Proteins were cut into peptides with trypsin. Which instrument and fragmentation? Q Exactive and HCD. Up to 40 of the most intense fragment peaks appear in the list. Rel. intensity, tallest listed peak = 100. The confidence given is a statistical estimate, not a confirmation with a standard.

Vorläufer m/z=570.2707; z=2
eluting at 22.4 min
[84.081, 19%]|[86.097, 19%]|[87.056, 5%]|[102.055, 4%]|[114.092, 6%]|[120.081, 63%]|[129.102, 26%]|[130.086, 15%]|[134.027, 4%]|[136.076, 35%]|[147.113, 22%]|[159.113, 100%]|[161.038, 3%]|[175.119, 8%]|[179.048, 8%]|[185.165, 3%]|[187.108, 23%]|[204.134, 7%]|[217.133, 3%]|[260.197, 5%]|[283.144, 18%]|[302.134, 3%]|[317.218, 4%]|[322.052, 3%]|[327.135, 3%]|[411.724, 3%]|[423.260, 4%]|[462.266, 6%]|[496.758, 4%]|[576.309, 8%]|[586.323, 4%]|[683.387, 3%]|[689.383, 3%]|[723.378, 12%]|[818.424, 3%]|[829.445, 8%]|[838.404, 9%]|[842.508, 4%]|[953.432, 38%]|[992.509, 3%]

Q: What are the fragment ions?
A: 86.10 is imm. L/I, 87.06 is imm. N, 120.08 is imm. F, 159.11 is a2, 175.12 is y1, 187.11 is b2, 302.13 is b3, 462.27 is y4, 576.31 is y5, 723.38 is y6, 838.40 is y7, 953.43 is y8

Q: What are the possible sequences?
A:
- SVDDFNSSIR | confident